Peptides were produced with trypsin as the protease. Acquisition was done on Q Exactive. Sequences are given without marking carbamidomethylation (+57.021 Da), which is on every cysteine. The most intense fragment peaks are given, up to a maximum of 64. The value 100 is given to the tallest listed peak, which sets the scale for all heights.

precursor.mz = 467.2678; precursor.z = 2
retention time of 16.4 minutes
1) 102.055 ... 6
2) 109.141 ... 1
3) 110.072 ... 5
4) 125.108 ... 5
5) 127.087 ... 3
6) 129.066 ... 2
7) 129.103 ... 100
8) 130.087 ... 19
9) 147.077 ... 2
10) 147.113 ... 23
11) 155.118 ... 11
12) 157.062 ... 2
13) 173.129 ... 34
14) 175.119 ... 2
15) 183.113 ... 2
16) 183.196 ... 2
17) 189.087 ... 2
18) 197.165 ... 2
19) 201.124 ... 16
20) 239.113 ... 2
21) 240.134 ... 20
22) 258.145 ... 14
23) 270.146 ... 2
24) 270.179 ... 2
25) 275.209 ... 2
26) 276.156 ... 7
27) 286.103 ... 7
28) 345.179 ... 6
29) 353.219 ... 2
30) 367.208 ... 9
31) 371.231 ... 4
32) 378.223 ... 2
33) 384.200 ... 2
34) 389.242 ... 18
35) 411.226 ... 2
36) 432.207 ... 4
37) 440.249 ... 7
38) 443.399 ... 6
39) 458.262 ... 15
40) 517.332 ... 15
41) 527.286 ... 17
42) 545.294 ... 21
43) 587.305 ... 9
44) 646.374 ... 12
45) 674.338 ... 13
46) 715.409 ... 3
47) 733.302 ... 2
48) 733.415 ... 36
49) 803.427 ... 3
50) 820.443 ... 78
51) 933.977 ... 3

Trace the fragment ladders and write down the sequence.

The precursor appears at m/z 467.2678 with charge 2+; its neutral mass is 932.521 Da.

The y-ion series, read from the C-terminus, with a start of 19.018 (water plus a proton):
y1 147.113: +128.095 = K
y2 276.156: +129.043 = E
y3 389.242: +113.086 = L/I
y4 517.332: +128.090 = K
y5 646.374: +129.042 = E
y6 733.415: +87.041 = S
y7 820.443: +87.028 = S
What is left from the last y ion to MH+: 113.09 = L/I

Take a proton (1.007) as the start and read the b series from the N-terminus:
b2 201.124: +200.117 = tentatively L/I + S, or T + V, order unknown
b ion 545.294: +344.170 = a gap (residues unknown)
Last b ion to MH+ minus water: 370.22 = a gap (residues unknown)

We match the spectrum to LSSEKLEK, calculated mass 932.518 Da. The ladders do not distinguish L from I.

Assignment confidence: very strong
Fragment annotation: y1 147.113, y2 276.156, y3 389.242, y4 517.332, y5 646.374, y6 733.415, y6^2 367.208, y7 820.443, b2 201.124, b5 545.294, y1-18 129.103, y1-17 130.087, y2-18 258.145, y3-18 371.231, y6-18 715.409, b2-18 183.113, b3-18 270.146, b5-18 527.286, a2 173.129, parent-18^2 458.262, internal SEK 345.179, internal SSEK 432.207, imm E 102.055